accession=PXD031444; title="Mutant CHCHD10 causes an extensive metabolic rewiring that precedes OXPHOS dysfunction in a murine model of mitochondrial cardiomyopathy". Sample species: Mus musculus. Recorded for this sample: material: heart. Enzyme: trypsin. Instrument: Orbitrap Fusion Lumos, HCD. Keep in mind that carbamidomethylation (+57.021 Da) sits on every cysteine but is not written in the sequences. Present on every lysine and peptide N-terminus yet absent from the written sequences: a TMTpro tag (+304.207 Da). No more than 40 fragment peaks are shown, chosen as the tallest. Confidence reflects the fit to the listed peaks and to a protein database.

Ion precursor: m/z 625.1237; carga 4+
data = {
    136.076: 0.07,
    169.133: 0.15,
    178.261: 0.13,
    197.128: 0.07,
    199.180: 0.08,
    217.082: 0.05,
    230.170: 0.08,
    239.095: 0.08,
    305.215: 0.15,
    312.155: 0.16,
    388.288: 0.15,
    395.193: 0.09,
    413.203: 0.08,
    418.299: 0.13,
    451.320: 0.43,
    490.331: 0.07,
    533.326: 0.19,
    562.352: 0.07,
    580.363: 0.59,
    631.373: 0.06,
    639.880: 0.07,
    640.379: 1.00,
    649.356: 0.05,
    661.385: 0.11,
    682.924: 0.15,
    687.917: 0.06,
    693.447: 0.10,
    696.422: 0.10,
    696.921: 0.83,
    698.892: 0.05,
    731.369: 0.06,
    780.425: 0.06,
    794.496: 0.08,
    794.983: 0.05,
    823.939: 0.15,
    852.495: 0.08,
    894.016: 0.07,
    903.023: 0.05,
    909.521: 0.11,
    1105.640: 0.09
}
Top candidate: IDQEGKIPVDTLEK, 0.99
Modifications: only the fixed ones | Mass error: +1.4 ppm | Backbone bonds with an ion: 10 of 13 | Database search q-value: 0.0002 | Protein match: Complex I assembly factor ACAD9, mitochondrial (Acad9, Q8JZN5) | Organism: Mus musculus | Order not shown by the fragments: E4-K6, P8-V9
Peak annotations:
451.320 → y(1)+
580.363 → y(2)+
693.447 → y(3)+
794.496 → y(4)+
909.521 → y(5)+
1105.640 → y(7)+
418.299 → b(1)+
533.326 → b(2)+
661.385 → b(3)+
640.379 → b(6)++
696.921 → b(7)++
794.983 → b(9)++
852.495 → b(10)++
903.023 → b(11)++
562.352 → y(2)-H2O+
631.373 → b(6)-H2O++
687.917 → b(7)-H2O++
894.016 → b(11)-H2O++
169.133 → internal PV-CO
197.128 → internal PV
217.082 → internal DT
312.155 → internal PVD
413.203 → internal PVDT
490.331 → internal GK
305.215 → intact tag